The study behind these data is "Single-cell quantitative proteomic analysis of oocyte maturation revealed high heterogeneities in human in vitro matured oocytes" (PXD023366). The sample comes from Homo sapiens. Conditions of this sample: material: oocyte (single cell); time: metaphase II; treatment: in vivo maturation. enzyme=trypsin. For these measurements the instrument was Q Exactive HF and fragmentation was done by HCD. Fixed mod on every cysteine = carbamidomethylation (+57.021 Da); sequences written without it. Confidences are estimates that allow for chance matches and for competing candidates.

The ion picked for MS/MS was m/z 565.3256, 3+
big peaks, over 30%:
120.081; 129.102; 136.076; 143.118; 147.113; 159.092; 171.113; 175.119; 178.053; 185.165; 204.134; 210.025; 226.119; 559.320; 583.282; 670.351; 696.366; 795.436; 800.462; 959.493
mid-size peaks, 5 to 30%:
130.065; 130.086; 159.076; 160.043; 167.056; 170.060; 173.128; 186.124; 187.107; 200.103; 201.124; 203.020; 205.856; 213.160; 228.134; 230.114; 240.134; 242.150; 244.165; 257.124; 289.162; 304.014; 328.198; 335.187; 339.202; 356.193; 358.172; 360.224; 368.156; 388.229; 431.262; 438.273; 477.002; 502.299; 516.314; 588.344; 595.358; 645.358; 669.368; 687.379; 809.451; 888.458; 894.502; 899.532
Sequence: TGAQPQIVVLQGAAGVGK
Certainty: very high, 99%
Lower-ranked matches: none
Modifications: none | Calculated monoisotopic mass: 1692.9523 Da | Cleavages seen: 14 of 17 | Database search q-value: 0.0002 | Protein: NACHT, LRR and PYD domains-containing protein 14 (NLRP14, Q86W24) | Location: 172-189 | Organism: Homo sapiens | Order taken from the database: T1-G2, P5-Q6, G15-V16
Matched peaks:
129.102 y1-H2O
559.320 y7
696.366 b7
147.113 y1
670.351 y8-NH3
795.436 b8
204.134 y2
583.282 b6
800.462 y9
360.224 y4
339.202 int PQI
687.379 y8
899.532 y10
894.502 b9
431.262 y5
130.086 y1-NH3
358.172 b4
187.107 y2-NH3
438.273 int PQIV
159.076 b2
502.299 y6
257.124 int GAQ
228.134 int AGV
230.114 b3
186.124 y2-H2O
200.103 int GAA